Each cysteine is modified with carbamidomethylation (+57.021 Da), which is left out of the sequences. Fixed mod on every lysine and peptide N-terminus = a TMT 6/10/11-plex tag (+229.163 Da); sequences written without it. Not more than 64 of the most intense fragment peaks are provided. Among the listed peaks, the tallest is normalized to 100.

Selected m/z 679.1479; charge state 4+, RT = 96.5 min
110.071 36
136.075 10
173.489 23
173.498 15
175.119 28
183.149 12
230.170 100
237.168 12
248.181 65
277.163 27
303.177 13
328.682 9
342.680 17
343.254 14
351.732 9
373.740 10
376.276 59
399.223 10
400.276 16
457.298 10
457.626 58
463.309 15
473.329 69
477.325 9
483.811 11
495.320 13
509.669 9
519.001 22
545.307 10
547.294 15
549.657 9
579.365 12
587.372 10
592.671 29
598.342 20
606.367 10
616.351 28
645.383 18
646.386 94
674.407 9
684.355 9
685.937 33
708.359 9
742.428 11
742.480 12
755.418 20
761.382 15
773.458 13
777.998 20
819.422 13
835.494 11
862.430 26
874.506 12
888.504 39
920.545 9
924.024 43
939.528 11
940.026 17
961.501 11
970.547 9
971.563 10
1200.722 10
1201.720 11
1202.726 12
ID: KDVKPDLAPTVTSELEQR
Posterior probability: 99%
Lower-ranked matches: -
Mods: only the fixed ones | Precursor error: -0.2 ppm | Explained intensity: 27% | Order not shown by the fragments: K1-D2, V3-D6, P9-T10, S13-E14, L15-E16
Matched peaks: y1 at 175.119; cleaved tag at 230.170; y2 at 303.177; b2^2 at 351.732; b6^3 at 457.626; b7^3 at 495.320; b8^3 at 519.001; y4 at 545.307; b6^2 at 685.937; b7^2 at 742.480; y6 at 761.382; b8^2 at 777.998; y7 at 862.430; y8 at 961.501

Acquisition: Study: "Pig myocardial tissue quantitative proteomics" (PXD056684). Sample: Sus scrofa domesticus. Experimental condition: strain: Large White; material: myocardial tissue. Proteins were proteolysed with trypsin. Fragmentation by HCD; spectra measured on Orbitrap Fusion.